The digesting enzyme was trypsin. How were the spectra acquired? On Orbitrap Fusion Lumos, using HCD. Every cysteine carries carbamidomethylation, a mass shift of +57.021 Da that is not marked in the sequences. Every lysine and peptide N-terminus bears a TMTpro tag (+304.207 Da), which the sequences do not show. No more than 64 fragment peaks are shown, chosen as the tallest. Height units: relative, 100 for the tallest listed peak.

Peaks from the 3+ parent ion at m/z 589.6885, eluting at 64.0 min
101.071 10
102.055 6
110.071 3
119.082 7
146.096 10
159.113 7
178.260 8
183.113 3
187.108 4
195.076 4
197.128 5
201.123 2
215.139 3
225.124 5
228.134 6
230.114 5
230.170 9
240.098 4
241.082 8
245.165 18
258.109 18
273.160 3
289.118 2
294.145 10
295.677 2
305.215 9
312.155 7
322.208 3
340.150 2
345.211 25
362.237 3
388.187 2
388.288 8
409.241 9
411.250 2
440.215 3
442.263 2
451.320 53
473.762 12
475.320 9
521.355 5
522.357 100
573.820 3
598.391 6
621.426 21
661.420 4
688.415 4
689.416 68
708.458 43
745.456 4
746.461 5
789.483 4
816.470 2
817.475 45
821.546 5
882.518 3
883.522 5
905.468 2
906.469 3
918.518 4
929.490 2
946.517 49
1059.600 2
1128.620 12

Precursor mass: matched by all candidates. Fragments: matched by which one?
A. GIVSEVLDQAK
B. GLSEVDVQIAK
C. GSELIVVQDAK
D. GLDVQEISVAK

Candidate D: GLDVQEISVAK. b and y ion matches: 5 for A, 4 for B, 3 for C and 11 for D.

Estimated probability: 99%
Assignments: 101.071 immonium Q, 102.055 immonium E, 159.113 internal SV-CO, 183.113 internal IS-H2O, 187.108 internal SV, 201.123 internal IS, 228.134 internal VQ, 230.114 internal QE-CO, 240.098 internal QE-H2O, 258.109 internal QE, 305.215 whole tag, 362.237 b1, 451.320 y1, 475.320 b2, 522.357 y2, 621.426 y3, 661.420 a4, 689.416 b4, 708.458 y4, 789.483 a5, 817.475 b5, 821.546 y5, 918.518 a6, 929.490 b6-NH3, 946.517 b6, 1059.600 b7, 1128.620 b8-H2O